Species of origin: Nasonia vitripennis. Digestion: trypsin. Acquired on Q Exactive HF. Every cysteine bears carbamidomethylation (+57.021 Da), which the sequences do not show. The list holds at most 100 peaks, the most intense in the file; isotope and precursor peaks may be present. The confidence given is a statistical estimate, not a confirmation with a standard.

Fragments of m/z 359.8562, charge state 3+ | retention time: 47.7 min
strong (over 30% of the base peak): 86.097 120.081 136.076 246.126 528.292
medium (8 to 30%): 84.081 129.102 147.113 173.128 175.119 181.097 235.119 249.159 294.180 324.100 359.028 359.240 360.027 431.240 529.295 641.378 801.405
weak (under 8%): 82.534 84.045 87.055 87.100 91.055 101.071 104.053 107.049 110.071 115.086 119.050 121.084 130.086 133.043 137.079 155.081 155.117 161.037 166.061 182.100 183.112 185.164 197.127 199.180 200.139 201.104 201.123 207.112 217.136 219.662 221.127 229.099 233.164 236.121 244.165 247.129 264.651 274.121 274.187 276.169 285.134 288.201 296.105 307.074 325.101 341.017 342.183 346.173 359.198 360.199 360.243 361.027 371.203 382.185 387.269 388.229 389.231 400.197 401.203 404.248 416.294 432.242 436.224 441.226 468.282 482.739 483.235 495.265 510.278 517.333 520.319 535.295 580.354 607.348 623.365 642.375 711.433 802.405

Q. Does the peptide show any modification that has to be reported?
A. No, none.

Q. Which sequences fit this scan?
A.
  LYCIPHFK (99%)

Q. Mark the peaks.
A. 84.081 (imm. K-NH3) | 86.097 (imm. L/I) | 87.100 (imm. L/I isotope) | 110.071 (imm. H) | 120.081 (imm. F) | 121.084 (imm. F isotope) | 129.102 (y1-H2O) | 130.086 (y1-NH3) | 133.043 (imm. C(cam)) | 136.076 (imm. Y) | 137.079 (imm. Y isotope) | 147.113 (y1) | 235.119 (internal PH) | 236.121 (internal PH isotope) | 246.126 (internal CI-CO) | 247.129 (internal CI-CO isotope) | 249.159 (a2) | 264.651 (y4 2+) | 274.121 (internal CI) | 276.169 (y2-H2O) | 285.134 (internal HF) | 294.180 (y2) | 296.105 (internal YC-CO) | 324.100 (internal YC) | 325.101 (internal YC isotope) | 382.185 (internal PHF) | 401.203 (y6 2+) | 431.240 (y3) | 432.242 (y3 isotope) | 482.739 (y7 2+) | 510.278 (y4-H2O) | 528.292 (y4) | 529.295 (y4 isotope) | 641.378 (y5) | 801.405 (y6) | 802.405 (y6 isotope)